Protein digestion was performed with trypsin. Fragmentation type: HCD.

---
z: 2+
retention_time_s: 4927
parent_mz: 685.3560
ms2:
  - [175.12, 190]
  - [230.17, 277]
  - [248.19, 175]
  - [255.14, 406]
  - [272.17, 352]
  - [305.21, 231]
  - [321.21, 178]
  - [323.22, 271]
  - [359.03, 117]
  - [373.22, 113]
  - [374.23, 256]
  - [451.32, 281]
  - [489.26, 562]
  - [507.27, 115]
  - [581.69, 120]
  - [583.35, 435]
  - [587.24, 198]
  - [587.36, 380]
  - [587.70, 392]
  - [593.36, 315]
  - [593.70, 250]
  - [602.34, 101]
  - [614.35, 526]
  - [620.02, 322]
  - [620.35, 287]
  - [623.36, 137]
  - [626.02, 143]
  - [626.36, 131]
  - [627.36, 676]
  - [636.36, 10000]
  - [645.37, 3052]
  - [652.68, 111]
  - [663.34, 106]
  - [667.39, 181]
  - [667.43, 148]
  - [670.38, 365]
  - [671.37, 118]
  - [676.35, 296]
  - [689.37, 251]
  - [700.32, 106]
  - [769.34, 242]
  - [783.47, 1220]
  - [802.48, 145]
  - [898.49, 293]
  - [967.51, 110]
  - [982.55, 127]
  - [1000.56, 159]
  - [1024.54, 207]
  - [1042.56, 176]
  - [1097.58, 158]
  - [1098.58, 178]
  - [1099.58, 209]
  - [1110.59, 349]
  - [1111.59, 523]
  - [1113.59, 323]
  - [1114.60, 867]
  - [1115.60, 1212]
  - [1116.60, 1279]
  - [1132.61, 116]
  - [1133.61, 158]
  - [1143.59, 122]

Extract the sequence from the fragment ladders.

The precursor has m/z 685.3560 and charge 2+, which gives a neutral mass of 1368.697 Da.

y ladder (C-terminus first), start = water + proton (19.018):
y1 175.12: +156.10 = R
y2 272.17: +97.05 = P
y3 373.22: +101.05 = T
y5 583.35: +210.13 = a gap consistent with L/I + P
y6 670.38: +87.03 = S
y7 783.47: +113.09 = L/I
y8 898.49: +115.02 = D
Mass difference, last y ion to MH+: 471.21 = S(+79.97) with the terminal +304.21

Series: b; read from: N-terminus; start: a proton (1.007):
b ion 587.24: +586.23 = a gap that this step does not resolve
b ion 700.32: +113.08 = L/I

So far the sequence reads [+304.2071]-S[+79.9663]DLS{210.13}TPR, with masses in place of the unread parts. Mass does not tell L from I, so L stands for either.

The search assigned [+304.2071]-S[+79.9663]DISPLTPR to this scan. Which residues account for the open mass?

210.13 = PL (calculated 210.137)
Whole peptide: calculated 1368.697 Da, measured 1368.697.

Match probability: 0.99
Identified fragments:
- 175.12: y1
- 255.14: y2-NH3
- 272.17: y2
- 305.21: intact tag
- 373.22: y3
- 489.26: b2-H3PO4
- 583.35: y5
- 587.24: b2
- 602.34: b3-H3PO4
- 636.36: p-H3PO4²⁺
- 670.38: y6
- 676.35: p-H2O²⁺
- 689.37: b4-H3PO4
- 700.32: b3
- 769.34: b4-H2O
- 783.47: y7
- 898.49: y8
- 1000.56: b7-H3PO4